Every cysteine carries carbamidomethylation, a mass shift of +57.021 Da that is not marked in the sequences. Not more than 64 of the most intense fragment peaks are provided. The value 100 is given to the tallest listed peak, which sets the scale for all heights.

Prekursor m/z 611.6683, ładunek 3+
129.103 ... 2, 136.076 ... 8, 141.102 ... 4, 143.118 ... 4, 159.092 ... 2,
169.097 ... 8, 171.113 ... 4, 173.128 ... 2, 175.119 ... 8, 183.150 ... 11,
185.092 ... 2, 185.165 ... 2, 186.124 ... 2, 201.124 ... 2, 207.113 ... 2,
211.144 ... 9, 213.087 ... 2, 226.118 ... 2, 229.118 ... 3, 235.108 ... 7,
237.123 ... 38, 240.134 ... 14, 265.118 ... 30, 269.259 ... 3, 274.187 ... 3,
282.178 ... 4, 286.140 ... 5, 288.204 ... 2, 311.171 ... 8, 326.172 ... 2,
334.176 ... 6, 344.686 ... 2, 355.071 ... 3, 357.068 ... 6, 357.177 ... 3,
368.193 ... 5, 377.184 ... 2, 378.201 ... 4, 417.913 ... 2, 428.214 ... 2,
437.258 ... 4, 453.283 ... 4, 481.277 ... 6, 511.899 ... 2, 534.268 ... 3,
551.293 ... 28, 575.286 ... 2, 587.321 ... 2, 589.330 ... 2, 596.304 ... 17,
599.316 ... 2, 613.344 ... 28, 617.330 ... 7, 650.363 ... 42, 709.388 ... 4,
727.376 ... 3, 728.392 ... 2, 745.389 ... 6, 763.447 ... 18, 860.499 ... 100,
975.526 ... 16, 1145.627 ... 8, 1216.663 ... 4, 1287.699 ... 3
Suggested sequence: TYLPAAAGLDPLVNYVR
Certainty: confident, 99%
Other contenders: -
Matched intensity: 79%
Bonds covered: 13 of 16
Protein: Coatomer subunit alpha (SMACR_03535, A0A8S8ZZB5)
Protein positions: 965-981
Taxon: Sordaria macrospora
Residues whose order the peaks leave open: T1-Y2, P4-A5, N14-Y15
Marked peaks: 860.50 is y7, 650.36 is y5, 237.12 is a2, 265.12 is b2, 551.29 is y4, 763.45 is y6, 975.53 is y8, 240.13 is int. PAA, 183.15 is int. LP-CO, 211.14 is int. LP, 169.10 is int. PA, 136.08 is imm Y, 311.17 is int. PAAA, 175.12 is y1, 1145.63 is y10, 617.33 is b6, 745.39 is b8, 481.28 is int. PAAAGL, 286.14 is int. GLD, 368.19 is int. PAAAG, 378.20 is b3, 171.11 is int. GL, 1216.66 is y11, 141.10 is int. PA-CO, 143.12 is int. GL-CO, 229.12 is int. LD, 357.18 is int. AGLD, 727.38 is b8-H2O, 1287.70 is y12, 274.19 is y2, 534.27 is y4-NH3, 326.17 is int. LDP, 201.12 is int. LD-CO, 185.09 is int. DP-CO, 599.32 is b6-H2O, 587.32 is int. PLVNY, 213.09 is int. DP, 377.18 is int. VNY

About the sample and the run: Sample from Sordaria macrospora. Sample conditions: material: mycelium; medium: biomalt maize medium (BMM), liquid; time: 3 days growth; extract: anti-TagRFP-T pulldown, in-gel tryptic digest. The proteins had been digested by trypsin. MS/MS acquired on Q Exactive HF. These are deconvoluted peaks, so an ion of higher charge, the precursor included, can appear at its 1+ m/z.